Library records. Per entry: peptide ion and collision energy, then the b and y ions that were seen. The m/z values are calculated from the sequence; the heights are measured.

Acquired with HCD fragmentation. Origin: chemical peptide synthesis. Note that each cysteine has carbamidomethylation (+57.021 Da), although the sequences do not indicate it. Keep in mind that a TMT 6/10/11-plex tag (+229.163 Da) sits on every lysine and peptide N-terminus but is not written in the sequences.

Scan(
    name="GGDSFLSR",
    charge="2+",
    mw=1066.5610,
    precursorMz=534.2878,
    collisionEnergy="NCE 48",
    Mz=[175.119, 262.151, 287.192, 344.213, 375.235, 459.240, 522.303, 546.272, 609.336, 693.341, 724.362, 806.425],
    RelativeIntensity=[77, 17, 8, 8, 6, 100, 5, 90, 46, 33, 2, 3],
    annotation=["y1", "y2", "b1", "b2", "y3", "b3", "y4", "b4", "y5", "b5", "y6", "b6"]
)

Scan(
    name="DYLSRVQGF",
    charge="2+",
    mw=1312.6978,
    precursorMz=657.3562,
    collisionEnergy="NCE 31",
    Mz=[166.086, 223.108, 345.197, 351.166, 432.742, 482.277, 508.260, 546.306, 574.817, 606.336, 621.345, 693.368, 708.377, 806.452, 864.478, 963.546, 969.515],
    RelativeIntensity=[23, 16, 67, 9, 43, 13, 35, 34, 27, 6, 63, 19, 17, 25, 7, 6, 100],
    annotation=["y1", "y2", "b1", "y3", "b5(2+)", "b6(2+)", "b2", "b7(2+)", "b8(2+)", "y5", "b3", "y6", "b4", "y7", "b5", "b6", "y8"]
)

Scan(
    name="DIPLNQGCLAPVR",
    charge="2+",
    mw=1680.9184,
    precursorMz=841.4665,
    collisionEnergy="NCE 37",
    Mz=[175.119, 345.197, 371.240, 442.277, 458.281, 555.334, 612.830, 668.418, 715.392, 772.413, 782.461, 900.472, 910.520, 967.541, 1014.515, 1127.599, 1224.652, 1240.656, 1311.693, 1337.736],
    RelativeIntensity=[16, 100, 10, 7, 33, 6, 1, 8, 2, 7, 8, 4, 3, 5, 7, 9, 45, 2, 3, 17],
    annotation=["y1", "b1", "y3", "y4", "b2", "b3", "y11(2+)", "b4", "y6", "y7", "b5", "y8", "b6", "b7", "y9", "y10", "y11", "b9", "b10", "y12"]
)

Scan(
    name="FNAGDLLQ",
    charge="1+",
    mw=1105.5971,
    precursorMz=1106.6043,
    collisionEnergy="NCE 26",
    Mz=[377.239, 491.282, 562.319, 619.340, 730.373, 734.367, 847.451, 960.535],
    RelativeIntensity=[10, 14, 16, 8, 4, 89, 62, 100],
    annotation=["b1", "b2", "b3", "b4", "y7", "b5", "b6", "b7"]
)

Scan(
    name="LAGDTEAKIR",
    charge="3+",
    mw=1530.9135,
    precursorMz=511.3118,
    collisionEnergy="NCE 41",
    Mz=[175.119, 288.203, 343.254, 358.753, 414.291, 471.313, 473.798, 586.340, 595.341, 622.866, 687.387, 816.430, 887.467, 946.588, 1189.674],
    RelativeIntensity=[100, 6, 24, 14, 10, 6, 37, 30, 13, 16, 13, 9, 6, 5, 4],
    annotation=["y1", "y2", "b1", "y4(2+)", "b2", "b3", "y6(2+)", "b4", "y9(2+)", "b8(2+)", "b5", "b6", "b7", "y6", "y9"]
)

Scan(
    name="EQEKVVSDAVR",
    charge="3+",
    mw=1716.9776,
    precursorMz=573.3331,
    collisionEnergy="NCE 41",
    Mz=[175.119, 274.187, 345.224, 359.213, 460.251, 487.290, 536.824, 547.283, 551.843, 586.358, 616.314, 629.874, 646.352, 680.393, 687.387, 722.906, 745.420, 772.440],
    RelativeIntensity=[69, 4, 78, 16, 4, 29, 26, 9, 8, 14, 10, 6, 10, 10, 100, 22, 15, 15],
    annotation=["y1", "y2", "y3", "b1", "y4", "b4(2+)", "b5(2+)", "y5", "y8(2+)", "b6(2+)", "b3", "b7(2+)", "y6", "y10(2+)", "b8(2+)", "b9(2+)", "y7", "b10(2+)"]
)

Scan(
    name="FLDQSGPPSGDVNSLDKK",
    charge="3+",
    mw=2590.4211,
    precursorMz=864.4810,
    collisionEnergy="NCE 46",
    Mz=[367.270, 376.276, 377.239, 481.326, 490.323, 524.842, 581.863, 605.350, 631.398, 717.422, 733.408, 733.534, 809.464, 820.440, 848.561, 877.462, 961.645, 974.514, 1048.677, 1162.720, 1261.788, 1330.648],
    RelativeIntensity=[14, 28, 67, 1, 31, 2, 2, 100, 2, 1, 22, 20, 1, 17, 4, 25, 2, 2, 3, 2, 1, 2],
    annotation=["y2(2+)", "y1", "b1", "y4(2+)", "b2", "y5(2+)", "y6(2+)", "b3", "y7(2+)", "y9(2+)", "b4", "y2", "y11(2+)", "b5", "y3", "b6", "y4", "b7", "y5", "y6", "y7", "b11"]
)